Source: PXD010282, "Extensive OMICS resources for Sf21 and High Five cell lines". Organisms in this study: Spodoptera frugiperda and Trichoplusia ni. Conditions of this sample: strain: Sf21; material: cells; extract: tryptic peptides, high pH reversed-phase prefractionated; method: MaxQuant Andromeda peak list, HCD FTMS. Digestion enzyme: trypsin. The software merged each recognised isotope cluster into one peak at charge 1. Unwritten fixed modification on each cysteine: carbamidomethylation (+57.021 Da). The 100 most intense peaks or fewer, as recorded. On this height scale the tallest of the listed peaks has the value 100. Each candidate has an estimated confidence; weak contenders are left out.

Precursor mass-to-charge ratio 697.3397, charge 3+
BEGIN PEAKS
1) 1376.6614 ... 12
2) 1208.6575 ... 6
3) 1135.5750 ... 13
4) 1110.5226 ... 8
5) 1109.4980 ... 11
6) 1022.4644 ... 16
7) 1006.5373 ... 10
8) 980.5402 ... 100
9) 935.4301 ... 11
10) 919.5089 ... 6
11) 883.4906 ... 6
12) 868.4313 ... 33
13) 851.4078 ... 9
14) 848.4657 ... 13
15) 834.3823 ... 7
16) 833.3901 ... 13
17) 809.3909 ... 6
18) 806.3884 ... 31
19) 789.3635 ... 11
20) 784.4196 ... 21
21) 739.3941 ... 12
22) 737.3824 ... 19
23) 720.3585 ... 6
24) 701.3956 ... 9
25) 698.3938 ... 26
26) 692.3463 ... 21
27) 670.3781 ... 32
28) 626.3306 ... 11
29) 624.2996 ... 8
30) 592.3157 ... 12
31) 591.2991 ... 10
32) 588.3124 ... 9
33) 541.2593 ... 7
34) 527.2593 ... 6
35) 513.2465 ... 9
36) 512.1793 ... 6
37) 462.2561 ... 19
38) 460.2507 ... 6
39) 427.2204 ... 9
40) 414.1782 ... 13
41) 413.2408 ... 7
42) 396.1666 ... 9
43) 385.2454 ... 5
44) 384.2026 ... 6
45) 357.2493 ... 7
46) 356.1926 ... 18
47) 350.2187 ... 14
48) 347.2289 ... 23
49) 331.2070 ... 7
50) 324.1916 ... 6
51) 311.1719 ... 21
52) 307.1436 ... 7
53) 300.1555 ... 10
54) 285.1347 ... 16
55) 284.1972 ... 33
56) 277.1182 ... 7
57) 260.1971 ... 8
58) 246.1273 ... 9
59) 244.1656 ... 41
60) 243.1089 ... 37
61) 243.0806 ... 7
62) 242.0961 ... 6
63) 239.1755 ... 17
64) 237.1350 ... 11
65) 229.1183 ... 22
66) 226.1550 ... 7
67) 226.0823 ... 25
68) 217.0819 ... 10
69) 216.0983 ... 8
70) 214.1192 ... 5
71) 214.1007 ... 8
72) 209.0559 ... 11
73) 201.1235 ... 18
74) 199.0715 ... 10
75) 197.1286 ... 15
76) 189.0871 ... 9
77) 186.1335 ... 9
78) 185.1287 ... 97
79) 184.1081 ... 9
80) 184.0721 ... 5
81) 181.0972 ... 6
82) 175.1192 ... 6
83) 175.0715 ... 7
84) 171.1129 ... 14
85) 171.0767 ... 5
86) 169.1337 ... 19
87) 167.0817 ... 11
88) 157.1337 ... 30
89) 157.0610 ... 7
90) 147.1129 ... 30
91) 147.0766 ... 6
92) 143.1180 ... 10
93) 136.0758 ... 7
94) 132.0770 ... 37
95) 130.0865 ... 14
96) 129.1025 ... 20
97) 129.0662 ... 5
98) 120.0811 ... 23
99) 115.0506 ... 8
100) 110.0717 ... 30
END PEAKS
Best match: NQLVHFEISSENTEDSLK 99%
Mass error: +0.4 ppm
Cleavages seen: 15 of 17
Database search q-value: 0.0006
Precursor neutral mass: 2088.997 Da
Residues whose order the peaks leave open: N1-Q2, V4-H5
Fragment matches: immonium H at 110.0717; immonium F at 120.0811; y1-H2O at 129.1025; y1-NH3 at 130.0865; y1 at 147.1129; b2-NH3 at 226.0823; b2 at 243.1089; y2 at 260.1971; y3 at 347.2289; internal-LVH at 350.2187; b3 at 356.1926; internal-VHF at 384.2026; internal-HFE-H2O at 396.1666; internal-HFE at 414.1782; y4 at 462.2561; internal-VHFE at 513.2465; internal-HFEI at 527.2593; y5 at 591.2991; b5 at 592.3157; y6 at 692.3463; b6 at 739.3941; y7-NH3 at 789.3635; y7 at 806.3884; b7-NH3 at 851.4078; b7 at 868.4313; y8 at 935.4301; y9 at 1022.4644; y10 at 1109.4980